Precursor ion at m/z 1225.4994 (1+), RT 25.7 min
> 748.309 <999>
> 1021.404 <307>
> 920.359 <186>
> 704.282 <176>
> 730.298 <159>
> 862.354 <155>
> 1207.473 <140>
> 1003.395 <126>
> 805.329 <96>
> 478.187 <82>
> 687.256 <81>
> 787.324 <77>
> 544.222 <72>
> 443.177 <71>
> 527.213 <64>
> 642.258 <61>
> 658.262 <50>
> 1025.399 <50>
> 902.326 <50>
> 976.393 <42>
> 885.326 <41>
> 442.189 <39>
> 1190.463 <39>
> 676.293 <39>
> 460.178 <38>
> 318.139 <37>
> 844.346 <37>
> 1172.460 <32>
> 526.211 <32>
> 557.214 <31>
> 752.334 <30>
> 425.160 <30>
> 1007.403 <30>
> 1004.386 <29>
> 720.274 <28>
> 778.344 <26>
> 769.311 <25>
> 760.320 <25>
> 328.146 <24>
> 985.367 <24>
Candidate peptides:
* EAYNPETDTW 99%
Elemental formula: C54H72N12O21; Calculated mass: 1224.4935 Da; Intensity explained: 81%; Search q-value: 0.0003; Protein's organism: Homo sapiens; Measured neutral mass: 1224.492 Da; Stretches of unproven order: E1-A2, P5-E6
Annotation: y6 = 748.309, b9 = 1021.404, b8 = 920.359, b6 = 704.282, y6-H2O = 730.298, y7 = 862.354, precursor-H2O = 1207.473, b9-H2O = 1003.395, b7 = 805.329, b4 = 478.187, b6-NH3 = 687.256, b7-H2O = 787.324, PETDT internal = 544.222, PETD internal = 443.177, y8 = 1025.399, NPET internal = 442.189, a6 = 676.293, y7-H2O = 844.346, y8-H2O = 1007.403, b9-NH3 = 1004.386, PET internal = 328.146

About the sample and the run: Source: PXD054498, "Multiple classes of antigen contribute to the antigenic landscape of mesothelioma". Sample species: Homo sapiens. Experimental condition: material: pleural effusion cells; clinical group: epithelioid malignant pleural mesothelioma; extract: HLA class I peptides (W6/32 immunoprecipitation). Digestion: none; peptides measured without protease treatment. These spectra were measured on Bruker Daltonics timsTOF series.